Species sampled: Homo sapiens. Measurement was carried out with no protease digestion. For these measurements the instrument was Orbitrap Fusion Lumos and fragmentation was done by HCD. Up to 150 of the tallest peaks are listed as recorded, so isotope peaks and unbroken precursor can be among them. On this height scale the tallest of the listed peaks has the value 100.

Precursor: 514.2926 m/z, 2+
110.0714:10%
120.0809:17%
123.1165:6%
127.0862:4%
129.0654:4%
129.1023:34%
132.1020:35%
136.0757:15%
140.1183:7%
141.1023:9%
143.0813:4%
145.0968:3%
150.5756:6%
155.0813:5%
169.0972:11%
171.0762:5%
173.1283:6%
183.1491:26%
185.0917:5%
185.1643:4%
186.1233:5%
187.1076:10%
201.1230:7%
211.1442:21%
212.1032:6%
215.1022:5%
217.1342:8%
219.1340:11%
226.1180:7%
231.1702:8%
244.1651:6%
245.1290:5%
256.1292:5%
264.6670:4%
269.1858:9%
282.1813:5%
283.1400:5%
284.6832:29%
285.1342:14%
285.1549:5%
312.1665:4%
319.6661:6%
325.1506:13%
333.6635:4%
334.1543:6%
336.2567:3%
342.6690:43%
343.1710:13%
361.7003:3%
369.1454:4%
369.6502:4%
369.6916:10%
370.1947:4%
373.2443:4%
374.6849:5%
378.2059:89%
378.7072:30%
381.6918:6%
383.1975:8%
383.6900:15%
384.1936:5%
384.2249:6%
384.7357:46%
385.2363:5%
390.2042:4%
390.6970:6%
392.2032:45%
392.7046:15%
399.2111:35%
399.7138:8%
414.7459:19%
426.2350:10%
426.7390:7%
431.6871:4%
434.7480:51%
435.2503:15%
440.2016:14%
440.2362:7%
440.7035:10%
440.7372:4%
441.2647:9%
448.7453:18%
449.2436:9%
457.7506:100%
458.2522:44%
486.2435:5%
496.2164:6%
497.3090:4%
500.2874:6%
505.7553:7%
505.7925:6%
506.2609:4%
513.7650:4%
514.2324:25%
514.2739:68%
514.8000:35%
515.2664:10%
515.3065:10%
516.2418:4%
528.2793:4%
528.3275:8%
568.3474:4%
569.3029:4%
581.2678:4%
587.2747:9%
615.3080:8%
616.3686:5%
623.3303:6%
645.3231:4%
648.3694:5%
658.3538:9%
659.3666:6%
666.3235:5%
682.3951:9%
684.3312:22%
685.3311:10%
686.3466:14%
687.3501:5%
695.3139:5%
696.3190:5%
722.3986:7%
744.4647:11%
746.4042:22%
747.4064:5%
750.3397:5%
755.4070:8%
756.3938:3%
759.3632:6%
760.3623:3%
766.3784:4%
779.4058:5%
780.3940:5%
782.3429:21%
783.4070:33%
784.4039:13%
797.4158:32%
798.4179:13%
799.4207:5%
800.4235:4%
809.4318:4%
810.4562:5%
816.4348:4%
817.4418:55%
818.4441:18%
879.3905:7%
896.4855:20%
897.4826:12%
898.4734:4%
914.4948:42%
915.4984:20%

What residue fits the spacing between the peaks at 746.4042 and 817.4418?
Difference 71.0376, in line with alanine (A) (residue mass 71.0371).

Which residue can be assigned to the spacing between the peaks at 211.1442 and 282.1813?
Delta = 71.0371; match: alanine (A) (residue mass 71.0371).

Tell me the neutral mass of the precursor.
(m/z − 1.00728) × 2 = 1026.571 Da.

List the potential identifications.
* LPASKANDVL (prob. 99%)

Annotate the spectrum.
132.1020 [y1]; 183.1491 [a2]; 211.1442 [b2]; 231.1702 [y2]; 256.1292 [int. PAS]; 282.1813 [b3]; 384.2249 [int. PASK]; 390.2042 [b8-H2O++]; 390.6970 [b8-NH3++]; 399.2111 [b8++]; 399.7138 [b8++ isotope]; 440.2362 [b9-NH3++]; 440.7372 [b9-NH3++ isotope]; 448.7453 [b9++]; 449.2436 [b9++ isotope]; 457.7506 [y9++]; 458.2522 [y9++ isotope]; 497.3090 [b5]; 568.3474 [b6]; 569.3029 [int. PASKAN]; 659.3666 [y6]; 682.3951 [b7]; 746.4042 [y7]; 747.4064 [y7 isotope]; 779.4058 [b8-H2O]; 780.3940 [b8-NH3]; 797.4158 [b8]; 798.4179 [b8 isotope]; 799.4207 [b8 2nd isotope]; 800.4235 [b8 3rd isotope]; 817.4418 [y8]; 818.4441 [y8 isotope]; 896.4855 [b9]; 897.4826 [b9 isotope]; 914.4948 [y9]; 915.4984 [y9 isotope]

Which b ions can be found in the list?
b2, b3, b5, b6, b7, b8 and b9.

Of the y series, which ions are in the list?
y1, y2, y6, y7, y8 and y9.

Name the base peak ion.
The ion at m/z 457.7506 is y9++, corresponding to the last 9 residues (PASKANDVL), charge 2+.